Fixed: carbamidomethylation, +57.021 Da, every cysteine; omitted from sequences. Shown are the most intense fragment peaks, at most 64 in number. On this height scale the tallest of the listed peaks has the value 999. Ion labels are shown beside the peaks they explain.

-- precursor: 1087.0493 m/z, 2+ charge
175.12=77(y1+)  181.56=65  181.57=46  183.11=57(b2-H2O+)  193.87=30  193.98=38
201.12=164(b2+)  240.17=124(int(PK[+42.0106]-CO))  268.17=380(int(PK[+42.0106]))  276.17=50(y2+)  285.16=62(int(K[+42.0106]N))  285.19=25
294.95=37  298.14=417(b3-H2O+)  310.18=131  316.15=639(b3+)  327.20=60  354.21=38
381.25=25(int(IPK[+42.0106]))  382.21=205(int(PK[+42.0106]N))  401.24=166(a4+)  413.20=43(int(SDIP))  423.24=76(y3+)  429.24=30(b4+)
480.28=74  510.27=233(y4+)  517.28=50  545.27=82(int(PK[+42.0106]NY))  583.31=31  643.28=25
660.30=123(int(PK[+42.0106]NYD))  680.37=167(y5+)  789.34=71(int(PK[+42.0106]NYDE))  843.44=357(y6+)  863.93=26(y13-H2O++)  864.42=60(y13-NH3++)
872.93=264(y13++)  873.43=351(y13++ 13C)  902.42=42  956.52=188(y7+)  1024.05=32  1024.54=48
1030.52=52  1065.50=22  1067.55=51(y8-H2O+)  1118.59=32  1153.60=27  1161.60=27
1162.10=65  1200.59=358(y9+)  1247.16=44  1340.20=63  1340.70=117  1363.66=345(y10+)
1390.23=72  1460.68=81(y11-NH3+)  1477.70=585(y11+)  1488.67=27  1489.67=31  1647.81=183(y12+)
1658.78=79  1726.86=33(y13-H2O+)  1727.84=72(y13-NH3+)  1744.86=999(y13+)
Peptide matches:
1. LSDIPK[+42.0106]NYDEIYK[+42.0106]SFTR	90%
Modifications: acetylation on K6 and acetylation on K13; Theoretical neutral mass: 2172.0739 Da; Matched intensity: 83%; Bonds covered: 14 of 16; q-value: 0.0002; Taxon: Saccharomyces cerevisiae; Precursor neutral mass: 2172.084 Da

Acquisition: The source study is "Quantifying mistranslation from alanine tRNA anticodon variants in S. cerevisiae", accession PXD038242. Sample source (organism): Saccharomyces cerevisiae. Experimental condition: material: cells; medium: medium lacking leucine and uracil. The proteins underwent trypsin digestion. Precursors were fragmented using HCD; instrument: Orbitrap Eclipse.